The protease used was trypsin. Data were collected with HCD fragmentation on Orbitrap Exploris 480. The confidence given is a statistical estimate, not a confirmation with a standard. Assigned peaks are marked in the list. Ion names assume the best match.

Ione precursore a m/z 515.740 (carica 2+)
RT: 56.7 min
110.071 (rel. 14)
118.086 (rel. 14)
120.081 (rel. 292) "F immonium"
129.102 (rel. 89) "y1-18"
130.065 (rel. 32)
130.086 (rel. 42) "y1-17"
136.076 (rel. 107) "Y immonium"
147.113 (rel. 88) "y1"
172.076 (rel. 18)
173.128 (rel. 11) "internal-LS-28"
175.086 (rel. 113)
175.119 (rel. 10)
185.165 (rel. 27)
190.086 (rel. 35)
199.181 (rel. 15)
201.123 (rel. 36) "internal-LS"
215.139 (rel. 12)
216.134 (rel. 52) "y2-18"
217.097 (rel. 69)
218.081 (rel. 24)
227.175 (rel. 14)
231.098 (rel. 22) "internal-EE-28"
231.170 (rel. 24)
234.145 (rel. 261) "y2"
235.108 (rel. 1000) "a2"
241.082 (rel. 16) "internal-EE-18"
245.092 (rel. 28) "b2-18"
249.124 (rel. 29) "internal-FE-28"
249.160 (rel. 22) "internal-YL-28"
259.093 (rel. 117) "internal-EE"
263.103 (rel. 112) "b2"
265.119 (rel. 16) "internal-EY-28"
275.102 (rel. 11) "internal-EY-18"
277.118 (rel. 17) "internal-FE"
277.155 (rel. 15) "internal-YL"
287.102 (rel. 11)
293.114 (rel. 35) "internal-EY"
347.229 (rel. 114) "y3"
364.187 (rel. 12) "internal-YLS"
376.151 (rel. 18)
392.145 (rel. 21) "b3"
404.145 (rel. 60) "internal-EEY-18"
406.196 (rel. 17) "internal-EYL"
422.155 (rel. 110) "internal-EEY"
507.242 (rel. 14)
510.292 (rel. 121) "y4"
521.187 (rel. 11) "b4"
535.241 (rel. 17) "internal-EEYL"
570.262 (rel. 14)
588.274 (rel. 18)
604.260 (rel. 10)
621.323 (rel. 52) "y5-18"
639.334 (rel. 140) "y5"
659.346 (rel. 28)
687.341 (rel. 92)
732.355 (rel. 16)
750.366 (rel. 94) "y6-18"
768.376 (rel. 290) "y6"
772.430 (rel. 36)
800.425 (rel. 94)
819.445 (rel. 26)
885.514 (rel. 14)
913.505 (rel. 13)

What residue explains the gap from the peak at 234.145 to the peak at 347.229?
Gap of 113.084 observed, consistent with residue mass 113.084 for leucine or isoleucine (L/I).

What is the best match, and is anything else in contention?
  DFEEYLSK, 0.99

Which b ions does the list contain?
b2, b3 and b4.

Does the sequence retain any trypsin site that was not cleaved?
It has none.